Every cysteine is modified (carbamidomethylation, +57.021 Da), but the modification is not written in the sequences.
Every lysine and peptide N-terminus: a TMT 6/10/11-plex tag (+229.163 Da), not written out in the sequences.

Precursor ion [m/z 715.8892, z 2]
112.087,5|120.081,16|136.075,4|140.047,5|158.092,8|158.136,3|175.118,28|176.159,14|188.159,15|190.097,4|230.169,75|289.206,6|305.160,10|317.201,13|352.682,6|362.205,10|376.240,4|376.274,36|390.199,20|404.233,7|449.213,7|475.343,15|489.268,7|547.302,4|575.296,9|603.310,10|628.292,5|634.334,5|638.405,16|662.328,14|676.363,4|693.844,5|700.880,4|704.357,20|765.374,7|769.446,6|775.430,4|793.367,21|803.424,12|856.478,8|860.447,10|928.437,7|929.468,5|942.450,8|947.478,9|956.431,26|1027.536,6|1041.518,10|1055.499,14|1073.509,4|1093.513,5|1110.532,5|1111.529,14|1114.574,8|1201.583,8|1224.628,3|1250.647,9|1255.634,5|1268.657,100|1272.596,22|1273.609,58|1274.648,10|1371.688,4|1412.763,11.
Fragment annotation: 376.274 (y1 +K) | 475.343 (y2 +V) | 638.405 (y3 +Y) | 769.446 (y4 +M) | 856.478 (y5 +S) | 1027.536 (y7 +GN) | 1114.574 (y8 +S) | 317.201 (b1 +S) | 404.233 (b2 +S) | 575.296 (b4 +GN) | 662.328 (b5 +S) | 793.367 (b6 +M) | 956.431 (b7 +Y) | 1055.499 (b8 +V) | 289.206 (a1) | 376.240 (a2) | 547.302 (a4) | 634.334 (a5) | 765.374 (a6) | 928.437 (a7) | 136.075 (Imm-Y) | 230.169 (tag ion)
Leading candidate: SSGNSMYVK [99%]
Modified residues: only the fixed ones
Calculated mass: 1429.7641 Da
Error: -0.2 ppm
Backbone bonds with an ion: 7 of 8
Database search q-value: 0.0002
Precursor neutral mass: 1429.764 Da
Residues whose order the peaks leave open: G3-N4

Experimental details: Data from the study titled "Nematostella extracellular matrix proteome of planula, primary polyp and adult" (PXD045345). Organism of origin: Nematostella vectensis. Sample details: material: decellularized mesoglea (extracellular matrix). Enzyme used for proteolysis: trypsin. Analysis was carried out on Q Exactive.